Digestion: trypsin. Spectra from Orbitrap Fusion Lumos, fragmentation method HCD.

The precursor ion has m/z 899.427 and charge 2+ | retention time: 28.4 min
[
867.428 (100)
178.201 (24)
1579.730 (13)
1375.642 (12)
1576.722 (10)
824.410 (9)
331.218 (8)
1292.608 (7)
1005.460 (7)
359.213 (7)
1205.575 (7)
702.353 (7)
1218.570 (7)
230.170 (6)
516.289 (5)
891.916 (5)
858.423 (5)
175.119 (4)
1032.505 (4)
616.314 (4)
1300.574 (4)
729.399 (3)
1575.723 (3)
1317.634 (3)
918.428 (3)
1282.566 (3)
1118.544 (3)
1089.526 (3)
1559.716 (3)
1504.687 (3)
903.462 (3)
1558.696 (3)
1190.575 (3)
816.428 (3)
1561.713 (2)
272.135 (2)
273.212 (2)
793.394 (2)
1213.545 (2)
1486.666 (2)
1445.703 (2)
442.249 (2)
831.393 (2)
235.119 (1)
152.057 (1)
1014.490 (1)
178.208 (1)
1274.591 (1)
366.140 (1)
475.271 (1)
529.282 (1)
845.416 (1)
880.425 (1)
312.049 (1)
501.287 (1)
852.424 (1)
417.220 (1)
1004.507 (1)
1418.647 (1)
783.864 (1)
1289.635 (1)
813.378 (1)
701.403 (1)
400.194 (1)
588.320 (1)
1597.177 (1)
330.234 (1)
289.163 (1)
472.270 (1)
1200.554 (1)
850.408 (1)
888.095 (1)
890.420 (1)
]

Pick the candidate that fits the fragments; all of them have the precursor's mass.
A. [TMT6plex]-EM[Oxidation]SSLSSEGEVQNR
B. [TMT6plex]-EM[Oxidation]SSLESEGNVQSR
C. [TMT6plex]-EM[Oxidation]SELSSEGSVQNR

Answer A: [TMT6plex]-EM[Oxidation]SSLSSEGEVQNR. b and y ions matched to peaks: 15 for A, 7 for B and 8 for C.

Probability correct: 0.99
What each peak is:
y1 175.119
tag ion 230.170
y2-NH3 272.135
y2 289.163
a1 331.218
b1 359.213
y3-NH3 400.194
y3 417.220
b2-CH4SO 442.249
y4 516.289
b3-CH4SO 529.282
b4-CH4SO 616.314
y6 702.353
b5-CH4SO 729.399
b5 793.394
y7-H2O 813.378
b6-CH4SO 816.428
y7 831.393
parent-CH4SO²⁺ 867.428
b6 880.425
parent-H2O²⁺ 890.420
b7-CH4SO 903.462
y8 918.428
y9 1005.460
b8-CH4SO 1032.505
b9-CH4SO 1089.526
y10 1118.544
y11 1205.575
b10-CH4SO 1218.570
y12-H2O 1274.591
b10 1282.566
y12 1292.608
b11-CH4SO 1317.634
y13-CH4SO 1375.642
b12-CH4SO 1445.703